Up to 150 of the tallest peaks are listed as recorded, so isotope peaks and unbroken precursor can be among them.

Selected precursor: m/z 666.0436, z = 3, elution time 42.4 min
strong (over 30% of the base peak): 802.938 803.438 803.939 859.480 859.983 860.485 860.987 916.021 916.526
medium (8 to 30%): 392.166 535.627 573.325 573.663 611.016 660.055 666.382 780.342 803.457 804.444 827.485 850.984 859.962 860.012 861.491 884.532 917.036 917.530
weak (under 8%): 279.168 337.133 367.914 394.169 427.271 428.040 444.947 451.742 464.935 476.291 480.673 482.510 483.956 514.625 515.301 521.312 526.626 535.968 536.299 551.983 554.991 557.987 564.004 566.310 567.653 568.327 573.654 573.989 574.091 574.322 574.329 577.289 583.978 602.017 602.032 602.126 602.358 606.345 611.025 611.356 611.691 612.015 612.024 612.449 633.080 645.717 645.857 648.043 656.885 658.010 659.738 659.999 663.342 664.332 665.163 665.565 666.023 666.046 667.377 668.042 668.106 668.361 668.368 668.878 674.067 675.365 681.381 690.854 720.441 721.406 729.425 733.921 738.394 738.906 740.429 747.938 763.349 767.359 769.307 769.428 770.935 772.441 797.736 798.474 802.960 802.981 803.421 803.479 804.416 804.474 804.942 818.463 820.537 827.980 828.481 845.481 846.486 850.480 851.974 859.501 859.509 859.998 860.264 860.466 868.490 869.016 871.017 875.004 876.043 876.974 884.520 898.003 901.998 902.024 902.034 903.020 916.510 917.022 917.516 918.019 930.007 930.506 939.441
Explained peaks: 279.168: y2, 868.490: y7, 802.981: y13 2+, 392.166: b3, 656.885: b11 2+, 802.938: b13 2+, 859.480: b14 2+, 916.021: b15 2+, 850.480: y7-H2O, 859.501: y14-H2O 2+, 666.046: precursor 3+, 666.382: precursor 3+ M+1, 916.526: b15 2+ M+1, 917.022: b15 2+ M+2, 917.516: b15 2+ M+3
Potential peptides:
#1 M(+15.99)LMPKKNRIAIYELLF	low
#2 MLM(+15.99)PKKNRIAIYELLF	very low

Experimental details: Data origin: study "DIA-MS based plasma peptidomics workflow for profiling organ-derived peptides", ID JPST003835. The specimen is from Mus musculus. Sample conditions: material: liver; extract: endogenous peptide extract. The workflow contained no protease digestion step. Note that the instrument was timsTOF HT.